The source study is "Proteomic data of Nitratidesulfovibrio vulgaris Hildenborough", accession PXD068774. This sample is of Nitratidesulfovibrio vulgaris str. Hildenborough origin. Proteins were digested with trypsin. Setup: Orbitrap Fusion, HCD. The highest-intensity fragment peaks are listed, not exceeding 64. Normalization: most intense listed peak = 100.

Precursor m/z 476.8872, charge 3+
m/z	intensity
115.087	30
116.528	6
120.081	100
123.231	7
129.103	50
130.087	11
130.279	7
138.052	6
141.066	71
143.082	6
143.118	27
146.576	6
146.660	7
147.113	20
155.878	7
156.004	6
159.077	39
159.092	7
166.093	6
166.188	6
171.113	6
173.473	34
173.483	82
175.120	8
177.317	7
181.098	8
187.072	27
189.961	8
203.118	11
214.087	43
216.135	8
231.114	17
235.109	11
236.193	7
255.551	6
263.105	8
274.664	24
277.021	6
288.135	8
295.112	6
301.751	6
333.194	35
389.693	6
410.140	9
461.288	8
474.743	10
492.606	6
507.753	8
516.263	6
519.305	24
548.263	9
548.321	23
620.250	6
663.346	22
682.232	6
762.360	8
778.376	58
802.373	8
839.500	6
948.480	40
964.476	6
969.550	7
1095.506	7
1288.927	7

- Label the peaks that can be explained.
  120.081 is imm. F; 129.103 is y1-H2O; 130.087 is y1-NH3; 143.118 is internal-GL-CO; 147.113 is y1; 159.077 is a2; 159.092 is imm. W; 171.113 is internal-GL; 187.072 is b2; 216.135 is internal-SK; 235.109 is internal-DF-CO; 263.105 is internal-DF; 274.664 is y4²⁺; 295.112 is internal-FM(+15.99); 333.194 is y2; 389.693 is y6²⁺; 410.140 is internal-DFM(+15.99); 461.288 is y3; 474.743 is y8²⁺; 516.263 is y9-CH4SO²⁺; 548.263 is y9²⁺; 548.321 is y4; 663.346 is y5; 778.376 is y6; 948.480 is y8

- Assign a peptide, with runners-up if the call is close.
  ADFM(+15.99)GLDDSKWK [99%]

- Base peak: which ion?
  The peak at m/z 120.081 belongs to imm. F, i.e. the immonium ion of phenylalanine.